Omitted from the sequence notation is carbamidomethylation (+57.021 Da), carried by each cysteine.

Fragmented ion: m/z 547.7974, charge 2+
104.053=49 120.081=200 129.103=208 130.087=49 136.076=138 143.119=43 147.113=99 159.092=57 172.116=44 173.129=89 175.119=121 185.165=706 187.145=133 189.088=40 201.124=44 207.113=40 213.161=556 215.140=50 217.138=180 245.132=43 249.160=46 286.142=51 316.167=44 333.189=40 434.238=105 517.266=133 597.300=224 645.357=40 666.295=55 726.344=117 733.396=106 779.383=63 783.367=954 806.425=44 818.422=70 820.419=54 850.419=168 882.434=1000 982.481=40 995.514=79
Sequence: VIVGEYTTGR [tentative]; else VLVGEYTTGR [tentative]
The I/L forms fit the peaks equally well.
Fragment assignments, taking the likeliest candidate: 882.434 is y8, 783.367 is y7, 185.165 is a2, 213.161 is b2, 597.300 is y5, 136.076 is imm. Y, 175.119 is y1, 726.344 is y6, 434.238 is y4, 995.514 is y9, 286.142 is int(VGE), 333.189 is y3

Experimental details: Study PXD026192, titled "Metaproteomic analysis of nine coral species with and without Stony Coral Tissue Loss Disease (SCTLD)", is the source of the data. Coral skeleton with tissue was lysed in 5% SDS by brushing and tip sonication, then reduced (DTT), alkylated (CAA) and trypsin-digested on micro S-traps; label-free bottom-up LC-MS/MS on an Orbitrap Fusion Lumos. Sample conditions: organism: Pseudodiploria clivosa; material: coral nubbin (tissue with skeleton). Peptides were generated by digestion with trypsin. Spectra were acquired on Orbitrap Fusion Lumos.